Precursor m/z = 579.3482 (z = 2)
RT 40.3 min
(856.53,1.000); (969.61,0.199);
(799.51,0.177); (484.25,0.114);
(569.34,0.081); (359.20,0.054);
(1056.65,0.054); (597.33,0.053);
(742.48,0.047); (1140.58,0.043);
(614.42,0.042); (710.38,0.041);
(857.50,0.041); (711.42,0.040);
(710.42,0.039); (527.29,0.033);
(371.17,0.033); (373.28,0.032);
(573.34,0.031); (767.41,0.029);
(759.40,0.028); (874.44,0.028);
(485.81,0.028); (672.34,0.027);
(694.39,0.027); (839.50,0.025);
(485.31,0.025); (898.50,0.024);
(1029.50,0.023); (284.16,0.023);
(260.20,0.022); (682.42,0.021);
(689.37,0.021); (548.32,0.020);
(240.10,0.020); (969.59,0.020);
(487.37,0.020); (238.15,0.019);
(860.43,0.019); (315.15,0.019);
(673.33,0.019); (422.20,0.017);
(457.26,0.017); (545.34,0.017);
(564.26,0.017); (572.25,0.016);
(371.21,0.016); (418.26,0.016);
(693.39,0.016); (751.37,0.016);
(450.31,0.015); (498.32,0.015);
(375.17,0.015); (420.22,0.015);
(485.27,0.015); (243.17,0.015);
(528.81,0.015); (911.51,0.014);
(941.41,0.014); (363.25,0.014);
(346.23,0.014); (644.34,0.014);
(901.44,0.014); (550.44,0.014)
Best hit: TSIGGQQIILK
Match confidence: confident, 99%
Elemental formula: C51H92N14O16
Error: +0.2 ppm
Measured neutral mass: 1156.682 Da
Stretches of unproven order: L10-K11
Peaks accounted for:
(856.53,1.000) y8+; (969.61,0.199) y9+;
(799.51,0.177) y7+; (484.25,0.114) none;
(569.34,0.081) none; (359.20,0.054) b4+;
(1056.65,0.054) y10+; (597.33,0.053) none;
(742.48,0.047) y6+; (1140.58,0.043) none;
(614.42,0.042) y5+; (710.38,0.041) none;
(857.50,0.041) none; (711.42,0.040) none;
(710.42,0.039) none; (527.29,0.033) none;
(371.17,0.033) int. GGQQ; (373.28,0.032) y3+;
(573.34,0.031) none; (767.41,0.029) b8-H2O+;
(759.40,0.028) none; (874.44,0.028) none;
(485.81,0.028) y9++ iso1; (672.34,0.027) b7+;
(694.39,0.027) none; (839.50,0.025) y8-NH3+;
(485.31,0.025) y9++; (898.50,0.024) b9+;
(1029.50,0.023) none; (284.16,0.023) b3-H2O+;
(260.20,0.022) y2+; (682.42,0.021) none;
(689.37,0.021) none; (548.32,0.020) none;
(240.10,0.020) none; (969.59,0.020) none;
(487.37,0.020) none; (238.15,0.019) none;
(860.43,0.019) none; (315.15,0.019) none;
(673.33,0.019) none; (422.20,0.017) none;
(457.26,0.017) none; (545.34,0.017) none;
(564.26,0.017) none; (572.25,0.016) none;
(371.21,0.016) none; (418.26,0.016) none;
(693.39,0.016) none; (751.37,0.016) none;
(450.31,0.015) none; (498.32,0.015) none;
(375.17,0.015) none; (420.22,0.015) none;
(485.27,0.015) none; (243.17,0.015) y2-NH3+;
(528.81,0.015) none; (911.51,0.014) none;
(941.41,0.014) none; (363.25,0.014) none;
(346.23,0.014) none; (644.34,0.014) a7+;
(901.44,0.014) none; (550.44,0.014) none

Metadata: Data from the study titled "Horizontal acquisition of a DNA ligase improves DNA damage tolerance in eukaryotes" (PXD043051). Sample source (organism): Adineta vaga. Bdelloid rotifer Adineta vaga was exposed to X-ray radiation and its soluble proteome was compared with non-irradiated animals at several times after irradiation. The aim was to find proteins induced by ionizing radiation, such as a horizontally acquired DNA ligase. The protease used was trypsin. Acquisition was done on timsTOF Pro.